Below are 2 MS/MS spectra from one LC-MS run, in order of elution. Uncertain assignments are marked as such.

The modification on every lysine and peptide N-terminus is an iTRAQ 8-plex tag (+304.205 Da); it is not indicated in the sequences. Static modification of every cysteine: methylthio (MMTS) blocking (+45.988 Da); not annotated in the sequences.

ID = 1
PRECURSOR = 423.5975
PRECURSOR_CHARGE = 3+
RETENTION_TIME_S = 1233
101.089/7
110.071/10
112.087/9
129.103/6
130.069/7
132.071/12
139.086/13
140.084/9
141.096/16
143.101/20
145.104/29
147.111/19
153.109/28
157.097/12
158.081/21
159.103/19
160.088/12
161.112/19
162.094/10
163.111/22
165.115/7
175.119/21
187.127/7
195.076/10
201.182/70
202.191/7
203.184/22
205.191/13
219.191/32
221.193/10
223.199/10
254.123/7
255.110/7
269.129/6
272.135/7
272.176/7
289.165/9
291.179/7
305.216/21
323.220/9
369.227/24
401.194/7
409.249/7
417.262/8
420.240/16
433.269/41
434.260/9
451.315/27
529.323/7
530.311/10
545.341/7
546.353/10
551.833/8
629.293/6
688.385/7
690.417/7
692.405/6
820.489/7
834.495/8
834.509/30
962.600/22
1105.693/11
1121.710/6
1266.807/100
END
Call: no confident match
Precursor neutral mass: 1267.771 Da

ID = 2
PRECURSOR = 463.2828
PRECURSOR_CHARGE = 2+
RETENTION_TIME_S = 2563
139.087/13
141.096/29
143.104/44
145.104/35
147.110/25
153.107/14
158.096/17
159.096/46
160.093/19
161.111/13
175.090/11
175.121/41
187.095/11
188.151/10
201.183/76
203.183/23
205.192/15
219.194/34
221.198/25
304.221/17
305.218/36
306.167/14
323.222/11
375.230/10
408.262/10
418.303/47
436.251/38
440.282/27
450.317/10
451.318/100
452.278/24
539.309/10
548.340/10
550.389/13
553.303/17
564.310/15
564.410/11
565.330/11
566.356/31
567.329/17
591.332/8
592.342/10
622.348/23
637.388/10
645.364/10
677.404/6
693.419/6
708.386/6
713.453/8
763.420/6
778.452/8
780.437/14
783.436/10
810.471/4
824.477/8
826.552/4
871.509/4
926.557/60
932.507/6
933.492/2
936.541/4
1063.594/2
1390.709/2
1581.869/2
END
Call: unassigned
Precursor neutral mass: 924.551 Da

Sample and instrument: The analysed material came from Homo sapiens. The sample: strain: Calu-3; material: cells. Enzymatic digestion was performed using trypsin. Instrument = TripleTOF 5600.